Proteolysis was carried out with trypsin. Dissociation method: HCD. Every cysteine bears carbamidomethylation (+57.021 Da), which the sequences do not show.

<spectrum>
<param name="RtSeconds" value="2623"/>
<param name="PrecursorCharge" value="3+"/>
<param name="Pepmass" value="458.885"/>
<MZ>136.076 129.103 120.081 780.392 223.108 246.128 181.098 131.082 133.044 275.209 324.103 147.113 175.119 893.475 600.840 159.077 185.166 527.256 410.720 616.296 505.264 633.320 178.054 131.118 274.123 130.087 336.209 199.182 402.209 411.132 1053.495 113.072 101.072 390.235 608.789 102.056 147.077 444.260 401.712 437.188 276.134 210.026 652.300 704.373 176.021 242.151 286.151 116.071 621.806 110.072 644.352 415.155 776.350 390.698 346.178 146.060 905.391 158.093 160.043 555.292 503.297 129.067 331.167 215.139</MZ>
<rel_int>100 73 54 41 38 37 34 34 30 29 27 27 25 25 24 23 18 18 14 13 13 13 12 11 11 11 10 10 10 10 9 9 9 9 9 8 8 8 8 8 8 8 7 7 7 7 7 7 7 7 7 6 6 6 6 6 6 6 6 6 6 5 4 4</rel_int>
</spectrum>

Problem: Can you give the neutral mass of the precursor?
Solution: Mass (neutral) 1373.633 Da, computed as (m/z − 1.00728) × 3.

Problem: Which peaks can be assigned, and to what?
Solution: 136.076 Imm-Y, 129.103 y1-H2O, 120.081 Imm-F, 780.392 y6, 246.128 CI-CO internal, 131.082 a2, 133.044 Imm-C(cam), 275.209 y2, 324.103 YC internal, 147.113 y1, 893.475 y7, 159.077 b2, 527.256 y8²⁺, 616.296 y5-NH3, 505.264 y4, 633.320 y5, 274.123 CI internal, 130.087 y1-NH3, 411.132 SYC internal, 1053.495 y8, 101.072 Imm-Q, 390.235 y3, 608.789 y9²⁺, 437.188 YCI internal, 276.134 FQ internal, 652.300 y10²⁺, 390.698 y6²⁺

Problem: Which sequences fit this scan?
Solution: ASYCIFQDDKK (0.99)

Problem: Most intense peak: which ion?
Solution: The peak at m/z 136.076 is the ion Imm-Y, which here means the immonium ion of tyrosine.